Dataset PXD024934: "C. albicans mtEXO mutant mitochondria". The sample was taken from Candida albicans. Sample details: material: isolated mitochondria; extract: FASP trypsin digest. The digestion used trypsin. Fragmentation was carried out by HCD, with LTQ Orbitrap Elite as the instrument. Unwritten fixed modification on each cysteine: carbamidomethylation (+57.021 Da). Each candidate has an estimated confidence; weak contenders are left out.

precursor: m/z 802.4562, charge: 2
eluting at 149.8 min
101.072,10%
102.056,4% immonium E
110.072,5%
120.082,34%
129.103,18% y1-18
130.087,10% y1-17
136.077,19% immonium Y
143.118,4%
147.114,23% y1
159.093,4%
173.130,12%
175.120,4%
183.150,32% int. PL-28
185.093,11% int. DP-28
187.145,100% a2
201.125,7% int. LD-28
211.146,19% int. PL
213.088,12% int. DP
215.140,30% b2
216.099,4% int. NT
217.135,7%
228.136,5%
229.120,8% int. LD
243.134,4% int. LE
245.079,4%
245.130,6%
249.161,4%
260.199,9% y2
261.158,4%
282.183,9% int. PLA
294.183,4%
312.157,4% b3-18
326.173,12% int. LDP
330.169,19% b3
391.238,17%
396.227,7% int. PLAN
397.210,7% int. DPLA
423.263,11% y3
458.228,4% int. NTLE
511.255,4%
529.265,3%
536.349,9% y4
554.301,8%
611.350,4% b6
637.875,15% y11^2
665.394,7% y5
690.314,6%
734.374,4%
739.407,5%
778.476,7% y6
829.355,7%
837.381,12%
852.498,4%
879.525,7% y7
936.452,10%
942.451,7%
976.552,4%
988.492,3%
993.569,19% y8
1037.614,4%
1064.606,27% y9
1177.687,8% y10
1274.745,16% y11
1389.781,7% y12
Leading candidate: TLDPLANTLELYIK (confidence 99%)
Calculated mass: 1602.8869 Da
Intensity explained: 71%
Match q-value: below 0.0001
Source protein: Cullin (CDC53, Q5AJB7)
Order not fixed by the main ion series: T1-L2
Likely also present: KDDSPFFVLNSDVICDYPFK (3+, m/z 802.72): 294.183 -> y2, 391.238 -> y3, 554.301 -> y4, 690.314 -> b6, 837.381 -> b7, 936.452 -> b8, 942.451 -> y7